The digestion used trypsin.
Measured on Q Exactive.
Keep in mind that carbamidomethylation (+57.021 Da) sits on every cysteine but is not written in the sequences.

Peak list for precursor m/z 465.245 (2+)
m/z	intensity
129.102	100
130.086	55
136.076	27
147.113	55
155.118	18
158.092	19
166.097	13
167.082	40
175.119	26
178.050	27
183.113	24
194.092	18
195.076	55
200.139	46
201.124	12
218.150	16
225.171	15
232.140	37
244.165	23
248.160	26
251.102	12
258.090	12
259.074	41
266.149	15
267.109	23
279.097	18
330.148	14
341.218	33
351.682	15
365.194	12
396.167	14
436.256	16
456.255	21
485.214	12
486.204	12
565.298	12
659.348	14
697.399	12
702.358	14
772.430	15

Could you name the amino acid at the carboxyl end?
That is lysine (K).

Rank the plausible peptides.
NLHEFAAK
Conf.: near certain, 99%

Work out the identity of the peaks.
mz,ion
147.113,y1
218.150,y2
436.256,y4
565.298,y5
702.358,y6
351.682,y6++
365.194,b3
129.102,y1-H2O
130.086,y1-NH3
201.124,y2-NH3
200.139,a2
485.214,internal-HEFA

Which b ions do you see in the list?
b3.

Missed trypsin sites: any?
Zero.

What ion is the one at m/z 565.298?
The m/z 565.298 peak is y5, meaning the last 5 residues (EFAAK), charge 1+.